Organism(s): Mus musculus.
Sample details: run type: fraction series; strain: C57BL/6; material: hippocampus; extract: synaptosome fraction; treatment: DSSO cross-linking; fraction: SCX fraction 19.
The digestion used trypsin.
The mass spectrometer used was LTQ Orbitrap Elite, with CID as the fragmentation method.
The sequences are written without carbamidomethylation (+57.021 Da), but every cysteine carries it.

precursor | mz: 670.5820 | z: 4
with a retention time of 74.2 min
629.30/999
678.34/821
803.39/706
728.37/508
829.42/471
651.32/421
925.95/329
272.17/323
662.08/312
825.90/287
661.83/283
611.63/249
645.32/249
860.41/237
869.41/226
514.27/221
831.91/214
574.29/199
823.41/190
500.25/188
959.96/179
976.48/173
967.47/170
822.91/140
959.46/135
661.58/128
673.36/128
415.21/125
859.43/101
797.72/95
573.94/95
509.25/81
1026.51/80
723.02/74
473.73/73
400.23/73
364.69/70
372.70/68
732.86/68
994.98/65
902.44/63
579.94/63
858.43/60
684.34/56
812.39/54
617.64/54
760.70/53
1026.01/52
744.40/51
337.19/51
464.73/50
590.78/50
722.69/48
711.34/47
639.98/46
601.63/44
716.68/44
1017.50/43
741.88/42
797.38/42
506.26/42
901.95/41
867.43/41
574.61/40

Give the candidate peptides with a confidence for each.
RSTTQVADSAYQRGESLTVDNQPR (99%)

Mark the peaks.
272.17 y2, 337.19 b6^2+, 364.69 y6^2+, 372.70 b7^2+, 400.23 y3, 415.21 y7^2+, 464.73 b9-H2O^2+, 473.73 b9^2+, 500.25 b10-H2O^2+, 506.26 y9-H2O^2+, 509.25 b10^2+, 514.27 y4, 579.94 b16^3+, 590.78 b11^2+, 617.64 b17^3+, 629.30 y5, 651.32 b18^3+, 673.36 b6, 684.34 b19^3+, 711.34 y6-NH3, 722.69 b20^3+, 723.02 b20^3+ 13C, 728.37 y6, 732.86 b13^2+, 744.40 b7, 760.70 b21^3+, 803.39 b22^3+, 812.39 y7-NH3, 822.91 y14-H2O^2+, 823.41 y14-NH3^2+, 825.90 b15^2+, 829.42 y7, 831.91 y14^2+, 858.43 y15-H2O^2+, 859.43 b8, 860.41 b16-H2O^2+, 867.43 y15^2+, 869.41 b16^2+, 901.95 y16-H2O^2+, 902.44 y16-H2O^2+ 13C, 925.95 b17^2+, 959.46 y17-H2O^2+, 959.96 y17-NH3^2+, 967.47 b18-H2O^2+, 976.48 b18^2+, 994.98 y18-H2O^2+, 1017.50 b10, 1026.01 b19^2+, 1026.51 b19^2+ 13C